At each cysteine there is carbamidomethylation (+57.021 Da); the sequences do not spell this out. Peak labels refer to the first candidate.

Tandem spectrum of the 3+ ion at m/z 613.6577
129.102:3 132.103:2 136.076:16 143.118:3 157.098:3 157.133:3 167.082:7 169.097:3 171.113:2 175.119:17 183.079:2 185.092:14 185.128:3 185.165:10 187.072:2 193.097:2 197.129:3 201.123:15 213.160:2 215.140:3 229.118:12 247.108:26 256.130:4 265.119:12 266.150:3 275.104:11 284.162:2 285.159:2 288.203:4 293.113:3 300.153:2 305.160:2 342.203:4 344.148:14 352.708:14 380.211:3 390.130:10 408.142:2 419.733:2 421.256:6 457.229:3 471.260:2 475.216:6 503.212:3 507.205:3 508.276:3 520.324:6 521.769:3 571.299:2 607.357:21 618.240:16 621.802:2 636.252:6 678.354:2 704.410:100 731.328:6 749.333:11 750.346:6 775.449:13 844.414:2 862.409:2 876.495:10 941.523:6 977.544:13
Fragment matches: 175.119 y1; 421.256 y3; 520.324 y4; 607.357 y5; 704.410 y6; 352.708 y6 2+; 775.449 y7; 876.495 y8; 977.544 y9; 293.113 b2; 408.142 b3; 636.252 b5; 749.333 b6; 305.160 y2-NH3; 275.104 b2-H2O; 390.130 b3-H2O; 503.212 b4-H2O; 618.240 b5-H2O; 731.328 b6-H2O; 844.414 b7-H2O; 265.119 a2; 157.098 internal PS-CO; 167.082 internal PS-H2O; 169.097 internal AP; 185.092 internal PS; 197.129 internal IT-H2O; 201.123 internal DL-CO; 215.140 internal IT; 229.118 internal DL; 256.130 internal APS; 266.150 internal PSV-H2O; 284.162 internal PSV; 342.203 internal LDL; 344.148 internal DLD; 457.229 internal DLDL; 136.076 imm(Y)
Candidate: EYDLDLITTAPSVVFR 99%
PTMs: none
Chemical formula: C84H131N19O27
Calculated mass: 1837.9462 Da
Precursor mass error: +2.8 ppm
Share of listed intensity explained: 78%
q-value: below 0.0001
Protein's organism: Paracoccus denitrificans
Measured neutral mass: 1837.951 Da

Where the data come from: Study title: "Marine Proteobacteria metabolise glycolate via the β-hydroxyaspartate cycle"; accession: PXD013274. Derived from Paracoccus denitrificans PD1222. Recorded for this sample: strain: PD1222; material: cells; time: mid-exponential phase; extract: SDS lysate, tryptic peptides (SP3). The sample was digested using trypsin. What were the spectra measured on? Q Exactive.